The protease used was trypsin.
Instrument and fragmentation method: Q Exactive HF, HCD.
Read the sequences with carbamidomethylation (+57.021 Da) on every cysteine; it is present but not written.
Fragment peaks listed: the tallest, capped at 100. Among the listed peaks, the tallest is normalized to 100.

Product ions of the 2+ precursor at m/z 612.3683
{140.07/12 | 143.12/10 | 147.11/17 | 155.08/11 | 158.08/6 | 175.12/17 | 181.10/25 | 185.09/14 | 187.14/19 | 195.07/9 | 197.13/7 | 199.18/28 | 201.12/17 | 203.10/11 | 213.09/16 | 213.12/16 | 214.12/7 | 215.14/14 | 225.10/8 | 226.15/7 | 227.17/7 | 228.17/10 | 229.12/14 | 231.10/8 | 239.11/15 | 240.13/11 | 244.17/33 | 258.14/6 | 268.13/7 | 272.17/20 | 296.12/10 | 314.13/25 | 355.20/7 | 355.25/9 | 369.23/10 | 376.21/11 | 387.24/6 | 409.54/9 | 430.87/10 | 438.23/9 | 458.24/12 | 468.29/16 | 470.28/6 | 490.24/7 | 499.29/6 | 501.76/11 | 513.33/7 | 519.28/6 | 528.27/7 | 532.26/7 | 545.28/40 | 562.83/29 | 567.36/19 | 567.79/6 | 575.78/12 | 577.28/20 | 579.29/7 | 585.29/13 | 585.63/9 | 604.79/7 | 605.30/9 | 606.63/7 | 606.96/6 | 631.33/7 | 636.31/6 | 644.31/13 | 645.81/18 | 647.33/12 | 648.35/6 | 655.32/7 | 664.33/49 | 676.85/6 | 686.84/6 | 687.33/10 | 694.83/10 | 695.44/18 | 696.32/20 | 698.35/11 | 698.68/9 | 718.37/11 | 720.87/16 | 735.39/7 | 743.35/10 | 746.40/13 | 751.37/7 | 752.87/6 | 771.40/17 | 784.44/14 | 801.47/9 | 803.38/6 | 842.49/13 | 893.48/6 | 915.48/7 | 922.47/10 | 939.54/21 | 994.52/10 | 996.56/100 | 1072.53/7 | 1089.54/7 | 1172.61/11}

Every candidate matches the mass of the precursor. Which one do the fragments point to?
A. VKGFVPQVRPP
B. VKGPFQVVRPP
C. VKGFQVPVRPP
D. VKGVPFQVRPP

Answer: B

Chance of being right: 99%
Labelled peaks:
- y(2)+, 213.12
- y(3)+, 369.23
- y(4)+, 468.29
- y(5)+, 567.36
- y(7)+, 842.49
- y(8)+, 939.54
- y(8)++, 470.28
- y(9)+, 996.56
- y(10)++, 562.83
- b(2)+, 228.17